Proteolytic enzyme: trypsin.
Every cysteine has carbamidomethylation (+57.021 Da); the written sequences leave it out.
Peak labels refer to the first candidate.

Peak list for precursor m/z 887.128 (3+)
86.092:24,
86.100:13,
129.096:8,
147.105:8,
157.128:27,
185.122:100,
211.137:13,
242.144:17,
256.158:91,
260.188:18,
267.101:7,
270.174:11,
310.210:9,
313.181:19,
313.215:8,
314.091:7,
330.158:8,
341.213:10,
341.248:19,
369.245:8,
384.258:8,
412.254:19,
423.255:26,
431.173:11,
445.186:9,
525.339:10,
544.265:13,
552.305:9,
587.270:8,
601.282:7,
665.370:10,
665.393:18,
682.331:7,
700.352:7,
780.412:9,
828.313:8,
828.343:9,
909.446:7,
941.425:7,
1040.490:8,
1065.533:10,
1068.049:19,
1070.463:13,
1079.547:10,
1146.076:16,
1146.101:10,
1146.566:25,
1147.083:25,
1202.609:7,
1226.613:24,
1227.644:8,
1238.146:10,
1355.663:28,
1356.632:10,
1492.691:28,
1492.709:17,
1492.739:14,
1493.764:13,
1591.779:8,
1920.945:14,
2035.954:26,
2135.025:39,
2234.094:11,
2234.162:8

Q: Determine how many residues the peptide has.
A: It contains 24 residues.

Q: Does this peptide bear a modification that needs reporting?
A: No reportable modification.

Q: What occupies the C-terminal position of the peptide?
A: K = lysine.

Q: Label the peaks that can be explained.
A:
mz,ion
423.255,y3 +YLK
552.305,y4 +E
665.393,y5 +L
780.412,y6 +D
1079.547,y9 +NAN
1226.613,y10 +F
1355.663,y11 +E
1492.709,y12 +H
1591.779,y13 +V
1920.945,y16 +SEI
2035.954,y17 +D
2135.025,y18 +V
2234.094,y19 +V
1146.076,y20++ +G
1202.609,y21++ +L
1238.146,y22++ +A
369.245,b4
525.339,b6 +GV

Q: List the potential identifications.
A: LAALGVVDSEIVHEFNANDLEYLK, very strong

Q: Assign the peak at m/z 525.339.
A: That peak, m/z 525.339, is b6: the first 6 residues (LAALGV), charge 1+.

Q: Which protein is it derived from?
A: Isoleucine--tRNA ligase (ileS, A0ABD7CE58, Helicobacter pylori), residues 273 to 296.